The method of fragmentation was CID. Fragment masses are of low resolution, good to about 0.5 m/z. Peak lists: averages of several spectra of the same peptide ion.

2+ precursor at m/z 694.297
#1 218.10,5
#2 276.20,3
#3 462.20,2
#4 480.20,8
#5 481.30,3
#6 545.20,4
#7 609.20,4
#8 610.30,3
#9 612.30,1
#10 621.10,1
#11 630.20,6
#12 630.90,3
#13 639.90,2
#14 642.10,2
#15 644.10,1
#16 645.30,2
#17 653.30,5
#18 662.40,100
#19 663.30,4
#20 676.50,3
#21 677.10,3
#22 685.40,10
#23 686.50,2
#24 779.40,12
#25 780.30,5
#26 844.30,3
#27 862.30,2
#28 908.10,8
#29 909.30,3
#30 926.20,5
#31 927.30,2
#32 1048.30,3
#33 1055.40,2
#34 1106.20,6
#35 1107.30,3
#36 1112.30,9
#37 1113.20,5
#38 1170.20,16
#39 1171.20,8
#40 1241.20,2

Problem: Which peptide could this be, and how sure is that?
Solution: M(+15.99)KGEM(+15.99)PSDFDAK
Match probability: 0.99

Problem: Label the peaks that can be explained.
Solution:
* 218.10 = y2
* 276.20 = b2
* 480.20 = y4
* 481.30 = y4 isotope
* 609.20 = b5
* 685.40 = precursor-H2O++
* 779.40 = y7
* 780.30 = y7 isotope
* 908.10 = b8
* 926.20 = y8
* 927.30 = y8 isotope
* 1112.30 = y10
* 1113.20 = y10 isotope
* 1170.20 = b10
* 1171.20 = b10 isotope
* 1241.20 = b11

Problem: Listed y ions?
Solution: y2, y4, y7, y8 and y10.